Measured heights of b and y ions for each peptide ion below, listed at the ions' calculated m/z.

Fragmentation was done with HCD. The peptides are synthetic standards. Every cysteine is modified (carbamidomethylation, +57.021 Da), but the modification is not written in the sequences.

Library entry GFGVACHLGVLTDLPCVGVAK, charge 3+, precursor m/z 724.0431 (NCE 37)
147.1128: 12 y1
205.0972: 29 b2
218.1499: 20 y2
262.1186: 39 b3
317.2183: 6 y3
361.1870: 4 b4
365.6995: 32 y7++
374.2398: 36 y4
422.2415: 7 y8++
432.2242: 2 b5
450.2133: 1 b9++
473.3082: 21 y5
499.7475: 1 b10++
556.2895: 7 b11++
592.2548: 1 b6
633.3389: 15 y6
729.3137: 8 b7
730.3916: 100 y7
789.9373: 1 y15++
842.3978: 11 b8
843.4757: 13 y8
899.4193: 14 b9
905.4711: 1 y17++
958.5026: 10 y9
998.4877: 22 b10
1012.5082: 2 b20++
1059.5503: 11 y10
1111.5717: 5 b11
1172.6344: 5 y11
1327.6464: 8 b13
1440.7303: 1 b14
1441.8083: 3 y14

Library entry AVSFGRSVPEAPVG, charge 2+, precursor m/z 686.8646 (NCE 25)
171.1128: 5 b2
175.1077: 1 y2
258.1448: 2 b3
272.1605: 100 y3
343.1976: 13 y4
402.7218: 1 b8++
405.2133: 1 b4
451.2481: 1 b9++
472.2402: 1 y5
515.7695: 4 b10++
551.2880: 18 b11++
569.2930: 43 y6
599.8144: 27 b12++
601.8118: 2 y12++
618.3358: 1 b6
649.3486: 6 b13++
668.3614: 1 y7
705.3679: 2 b7
804.4363: 57 b8
901.4890: 1 b9
911.4945: 1 y9
968.5160: 2 y10
1030.5316: 16 b10
1101.5687: 93 b11
1115.5844: 2 y11
1202.6165: 7 y12

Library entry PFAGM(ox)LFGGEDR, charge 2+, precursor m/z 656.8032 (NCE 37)
175.1190: 100 y1
245.1284: 72 b2
290.1459: 23 y2
316.1656: 21 b3
373.1870: 12 b4
476.2100: 6 y4
520.2224: 7 b5
533.2314: 49 y5
633.3065: 4 b6
680.2998: 53 y6
793.3839: 43 y7
940.4193: 3 y8
997.4407: 10 y9
1068.4779: 19 y10
1215.5463: 5 y11

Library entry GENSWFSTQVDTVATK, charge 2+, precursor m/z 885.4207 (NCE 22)
147.1128: 8 y1
248.1605: 10 y2
301.1143: 7 b3
319.1976: 37 y3
388.1463: 22 b4
418.2660: 8 y4
519.3137: 6 y5
574.2256: 23 b5
634.3406: 19 y6
721.2940: 18 b6
733.4091: 21 y7
792.3887: 12 y14++
808.3260: 4 b7
861.4677: 15 y8
962.5153: 24 y9
1049.5474: 92 y10
1136.5007: 5 b10
1196.6157: 100 y11
1382.6951: 18 y12

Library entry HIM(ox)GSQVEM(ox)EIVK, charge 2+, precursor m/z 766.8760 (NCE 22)
147.1128: 10 y1
246.1812: 8 y2
251.1503: 100 b2
398.1856: 28 b3
587.7470: 11 b10++
644.2890: 10 b11++
698.3466: 45 y12++
769.3661: 12 b7
1135.5664: 13 y10
1174.4867: 13 b10
1282.6018: 57 y11